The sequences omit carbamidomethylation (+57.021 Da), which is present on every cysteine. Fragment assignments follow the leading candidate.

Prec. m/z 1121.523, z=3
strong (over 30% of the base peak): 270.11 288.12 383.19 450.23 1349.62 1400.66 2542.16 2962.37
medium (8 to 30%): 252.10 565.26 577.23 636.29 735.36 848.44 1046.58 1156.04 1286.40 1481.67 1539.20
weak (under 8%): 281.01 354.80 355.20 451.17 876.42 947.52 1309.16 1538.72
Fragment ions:
- 450.23: y4
- 565.26: y5
- 636.29: y6
- 735.36: y7
- 848.44: y8
- 947.52: y9
- 1046.58: y10
- 2542.16: y22
- 1349.62: y24++
- 2962.37: y26
- 1481.67: y26++
- 288.12: b3
- 270.11: b3-H2O
- 383.19: b4-H2O
Matches:
1) EASIYTGVTMAEYYRDMGYDVVLVADSTSR | 0.90
Formula: C146H224N36O51S2; Calculated mass: 3361.5483 Da; Intensity explained: 77%; Bond coverage: 11 of 29; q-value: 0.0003; Protein: A-type ATP synthase subunit A (atpA, A0A060HN08); Protein's organism: Nitrososphaera viennensis

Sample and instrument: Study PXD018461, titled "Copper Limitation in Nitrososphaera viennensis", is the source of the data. The sample under study is from Nitrososphaera viennensis EN76. The sample: strain: EN76; material: cells; treatment: copper limitation (TETA chelator); time: 13 days; extract: TRIzol protein extract. The digesting enzyme was trypsin. Instrument of acquisition: Q Exactive Plus. Fragments with a clear isotope pattern were recalculated as singly charged ions.